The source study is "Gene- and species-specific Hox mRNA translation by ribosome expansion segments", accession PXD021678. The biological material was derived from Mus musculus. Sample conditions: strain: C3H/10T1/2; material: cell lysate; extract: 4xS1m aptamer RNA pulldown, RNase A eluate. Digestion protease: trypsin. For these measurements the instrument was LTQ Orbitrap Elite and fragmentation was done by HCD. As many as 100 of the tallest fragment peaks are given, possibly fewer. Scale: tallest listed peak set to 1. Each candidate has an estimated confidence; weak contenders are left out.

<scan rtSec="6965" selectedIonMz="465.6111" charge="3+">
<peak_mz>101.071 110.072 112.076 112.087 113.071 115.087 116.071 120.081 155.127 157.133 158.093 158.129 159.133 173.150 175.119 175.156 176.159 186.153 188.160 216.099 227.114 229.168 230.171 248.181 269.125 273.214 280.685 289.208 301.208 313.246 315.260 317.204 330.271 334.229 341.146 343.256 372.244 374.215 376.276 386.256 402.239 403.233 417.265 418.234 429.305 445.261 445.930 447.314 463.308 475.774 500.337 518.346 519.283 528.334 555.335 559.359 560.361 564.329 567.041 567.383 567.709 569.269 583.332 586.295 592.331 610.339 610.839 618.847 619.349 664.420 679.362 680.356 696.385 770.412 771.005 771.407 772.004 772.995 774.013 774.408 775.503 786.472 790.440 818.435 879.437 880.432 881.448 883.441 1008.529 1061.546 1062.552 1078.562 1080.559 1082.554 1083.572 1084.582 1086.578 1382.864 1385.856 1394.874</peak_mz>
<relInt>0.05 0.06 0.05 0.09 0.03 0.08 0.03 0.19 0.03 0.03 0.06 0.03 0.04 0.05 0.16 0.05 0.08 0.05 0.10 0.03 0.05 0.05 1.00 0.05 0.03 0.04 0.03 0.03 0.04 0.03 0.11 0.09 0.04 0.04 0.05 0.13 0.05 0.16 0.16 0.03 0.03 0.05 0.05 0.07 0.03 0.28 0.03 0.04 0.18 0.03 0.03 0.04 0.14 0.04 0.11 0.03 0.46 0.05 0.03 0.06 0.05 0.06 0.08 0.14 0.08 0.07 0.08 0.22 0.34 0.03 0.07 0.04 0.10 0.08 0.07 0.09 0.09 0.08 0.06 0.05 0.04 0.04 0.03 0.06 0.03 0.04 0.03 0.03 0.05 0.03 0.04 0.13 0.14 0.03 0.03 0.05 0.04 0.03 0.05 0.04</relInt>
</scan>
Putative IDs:
1. (+229.16)-SQFSRPSK(+229.16) (prob. 99%)
Calculated monoisotopic mass: 1393.8083 Da | Mass error: +2.2 ppm | Cleavages seen: 7 of 7 | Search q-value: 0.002 | Protein match: Target of EGR1 protein 1 (Toe1, Q9D2E2) | Position in protein: 491-498 | Measured neutral mass: 1393.811 Da | Order not fixed by the main ion series: none
Matched peaks: Q immonium = 101.07 | R-NH3 immonium = 112.09 | F immonium = 120.08 | cleaved tag = 230.17 | y_3²⁺ = 280.69 | a_1 = 289.21 | b_1 = 317.20 | y_1 = 376.28 | a_2 = 417.27 | b_5²⁺ = 418.23 | b_2 = 445.26 | y_2 = 463.31 | y_3 = 560.36 | a_3 = 564.33 | b_3 = 592.33 | b_4 = 679.36 | y_5-NH3 = 786.47 | b_5-NH3 = 818.44